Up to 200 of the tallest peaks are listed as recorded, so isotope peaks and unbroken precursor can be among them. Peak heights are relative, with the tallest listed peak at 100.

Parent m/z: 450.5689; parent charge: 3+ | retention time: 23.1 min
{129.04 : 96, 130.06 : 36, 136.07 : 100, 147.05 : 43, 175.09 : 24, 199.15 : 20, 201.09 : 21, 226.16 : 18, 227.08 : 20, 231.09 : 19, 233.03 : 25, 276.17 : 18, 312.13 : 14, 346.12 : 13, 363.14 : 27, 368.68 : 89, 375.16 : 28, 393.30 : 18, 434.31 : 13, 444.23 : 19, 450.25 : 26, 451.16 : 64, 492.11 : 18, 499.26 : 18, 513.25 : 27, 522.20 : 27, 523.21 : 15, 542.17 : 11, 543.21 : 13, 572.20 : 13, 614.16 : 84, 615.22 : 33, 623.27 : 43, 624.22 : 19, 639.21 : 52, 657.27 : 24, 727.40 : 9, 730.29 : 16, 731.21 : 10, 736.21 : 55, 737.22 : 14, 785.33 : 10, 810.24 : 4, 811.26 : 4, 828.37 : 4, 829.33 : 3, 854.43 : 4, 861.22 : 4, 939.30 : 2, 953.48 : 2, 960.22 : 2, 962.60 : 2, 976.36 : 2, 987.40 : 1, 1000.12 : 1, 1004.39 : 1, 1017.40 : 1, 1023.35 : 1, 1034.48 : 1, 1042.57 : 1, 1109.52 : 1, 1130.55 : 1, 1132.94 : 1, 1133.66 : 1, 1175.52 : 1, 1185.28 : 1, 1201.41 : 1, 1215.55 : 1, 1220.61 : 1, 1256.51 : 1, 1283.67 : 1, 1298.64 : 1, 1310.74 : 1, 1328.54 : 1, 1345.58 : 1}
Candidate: RGGGGGGDITFVTR
Confidence in the match: 0.99
PTMs: none
Molecular formula: C56H92N20O19
Error: +0.1 ppm
Share of listed intensity explained: 52%
Bonds covered: 8 of 13
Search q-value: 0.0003
From protein: Myosin-9 (myh9.L, O93522)
Organism: Xenopus laevis
Observed mass: 1348.685 Da
Order not fixed by the main ion series: R1-G3
Assignments:
129.04: a(1)
136.07: b(3)^2
175.09: y(1)
276.17: y(2)
312.13: y(5)^2
368.68: y(6)^2
375.16: y(3)
499.26: b(7)
522.20: y(4)
614.16: b(8)
615.22: b(8) iso1
623.27: y(5)
624.22: y(5) iso1
727.40: b(9)
736.21: y(6)
737.22: y(6) iso1
810.24: b(10)-H2O
811.26: b(10)-NH3
828.37: b(10)

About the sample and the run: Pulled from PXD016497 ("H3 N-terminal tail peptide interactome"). Taxonomy: Xenopus laevis. The sample: material: egg extract; extract: biotinylated H3.3 N-terminal tail peptide pull-down, streptavidin beads. Proteins were cut into peptides with trypsin. Acquisition: HCD on Orbitrap Fusion. Fragments were measured at unit resolution, so match them within 0.5 m/z.